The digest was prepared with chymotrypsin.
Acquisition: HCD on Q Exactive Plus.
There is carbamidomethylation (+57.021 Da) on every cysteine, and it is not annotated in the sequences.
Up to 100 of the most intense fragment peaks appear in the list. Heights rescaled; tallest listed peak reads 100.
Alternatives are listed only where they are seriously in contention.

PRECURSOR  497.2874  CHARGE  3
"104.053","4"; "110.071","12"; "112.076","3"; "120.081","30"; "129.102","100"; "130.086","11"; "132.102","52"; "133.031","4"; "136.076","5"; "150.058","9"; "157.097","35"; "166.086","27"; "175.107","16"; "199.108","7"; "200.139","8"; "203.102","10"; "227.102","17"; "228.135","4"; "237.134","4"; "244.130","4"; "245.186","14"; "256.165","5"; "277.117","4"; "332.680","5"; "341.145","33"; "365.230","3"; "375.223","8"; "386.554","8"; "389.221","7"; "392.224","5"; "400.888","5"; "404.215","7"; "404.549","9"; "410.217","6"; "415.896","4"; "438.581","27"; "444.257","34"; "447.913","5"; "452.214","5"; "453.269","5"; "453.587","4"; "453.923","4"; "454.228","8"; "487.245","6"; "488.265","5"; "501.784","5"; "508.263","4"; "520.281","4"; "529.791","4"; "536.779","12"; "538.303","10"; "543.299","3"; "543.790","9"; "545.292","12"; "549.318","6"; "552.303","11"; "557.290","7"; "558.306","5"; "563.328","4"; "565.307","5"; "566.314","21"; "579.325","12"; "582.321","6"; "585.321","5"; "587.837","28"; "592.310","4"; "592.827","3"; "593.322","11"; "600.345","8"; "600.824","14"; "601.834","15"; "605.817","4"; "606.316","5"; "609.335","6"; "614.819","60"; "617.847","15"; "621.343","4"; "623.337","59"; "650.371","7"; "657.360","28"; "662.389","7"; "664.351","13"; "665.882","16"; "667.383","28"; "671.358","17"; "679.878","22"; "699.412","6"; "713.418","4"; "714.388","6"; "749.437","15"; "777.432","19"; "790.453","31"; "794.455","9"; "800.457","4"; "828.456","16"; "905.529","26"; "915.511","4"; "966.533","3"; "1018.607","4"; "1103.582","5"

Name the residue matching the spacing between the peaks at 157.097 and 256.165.
They sit 99.068 apart, and that matches valine (V) (residue mass 99.068).

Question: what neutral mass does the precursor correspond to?
(m/z − 1.00728) × 3 = 1488.840 Da.

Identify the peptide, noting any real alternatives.
GVVHRDLKPENLL
Assignment confidence: 0.85
Lower-ranked matches: GVVHRDLKPENIL (prob. 0.15)

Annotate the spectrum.
132.102 = y(1) +L, 245.186 = y(2) +L, 488.265 = y(4) +EN, 585.321 = y(5) +P, 713.418 = y(6) +K, 617.847 = y(10)++, 667.383 = y(11)++ +V, 157.097 = b(2) +GV, 256.165 = b(3) +V, 664.351 = b(6) +HRD, 332.680 = b(6)++, 777.432 = b(7) +L, 389.221 = b(7)++, 905.529 = b(8) +K, 453.269 = b(8)++, 566.314 = b(10)++ +PE, 623.337 = b(11)++ +N, 679.878 = b(12)++ +L, 609.335 = y(10)-NH3++, 614.819 = b(11)-NH3++, 129.102 = a(2), 749.437 = a(7), 199.108 = internal PE-CO, 200.139 = internal NL-CO, 227.102 = internal PE, 228.135 = internal NL, 237.134 = internal VH, 341.145 = internal PEN, 454.228 = internal PENL, 508.263 = internal VHRD, 110.071 = imm. H

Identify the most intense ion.
The identity of the m/z 129.102 peak is a(2): the first 2 residues (GV), charge 1+, minus CO.

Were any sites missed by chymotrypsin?
Number missed: 2, directly after L7 and L12.

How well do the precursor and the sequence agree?
Calculated m/z 497.2877 implies an error of -0.6 ppm.